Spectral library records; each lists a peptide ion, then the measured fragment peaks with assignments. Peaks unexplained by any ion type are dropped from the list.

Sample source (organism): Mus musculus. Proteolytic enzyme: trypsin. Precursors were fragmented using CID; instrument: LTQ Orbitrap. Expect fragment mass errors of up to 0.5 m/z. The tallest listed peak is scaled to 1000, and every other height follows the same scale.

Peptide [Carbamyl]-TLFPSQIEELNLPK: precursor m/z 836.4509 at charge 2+
- 244.1:29 y2
- 357.1:67 y3
- 377.0:24 a3
- 405.0:136 b3
- 584.2:35 y5
- 634.3:384 y11 2+
- 707.9:457 y12 2+
- 717.2:33 b6
- 764.4:291 y13 2+
- 824.4:47 y7-H2O
- 1088.2:44 b9
- 1170.5:93 y10
- 1201.3:245 b10
- 1267.4:1000 y11
- 1315.2:143 b11
- 1428.5:633 b12
Match confidence: 90%

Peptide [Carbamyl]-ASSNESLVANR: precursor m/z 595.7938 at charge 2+
- 360.2:883 y3
- 361.0:115 y3 isotope
- 532.0:357 b5
- 538.7:497 y10 2+
- 732.1:170 b7
- 831.1:1000 b8
Match confidence: 85%

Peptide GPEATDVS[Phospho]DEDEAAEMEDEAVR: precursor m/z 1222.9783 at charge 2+
- 474.3:63 y4
- 589.4:19 y5
- 718.3:63 y6
- 849.4:91 y7
- 850.4:18 y7 isotope
- 978.5:102 y8
- 979.4:39 y8 isotope
- 1049.4:76 y9
- 1050.3:24 y9 isotope
- 1098.3:35 b11-H3PO4
- 1099.2:20 b11-H3PO4 isotope
- 1174.2:1000 prec-H3PO4 2+
- 1196.4:17 b11
- 1249.4:119 y11
- 1250.4:31 y11 isotope
- 1325.4:17 b12
- 1493.7:21 y13
- 1498.6:58 b15-H3PO4
- 1499.5:29 b15-H3PO4 isotope
- 1776.5:88 y16-H3PO4
- 1891.7:24 y17-H3PO4
- 1892.6:34 y17-H3PO4 isotope
- 1972.7:59 y17-NH3
Match confidence: 85%
Other candidates: GPEAT[Phospho]DVSDEDEAAEMEDEAVR (prob. 10%)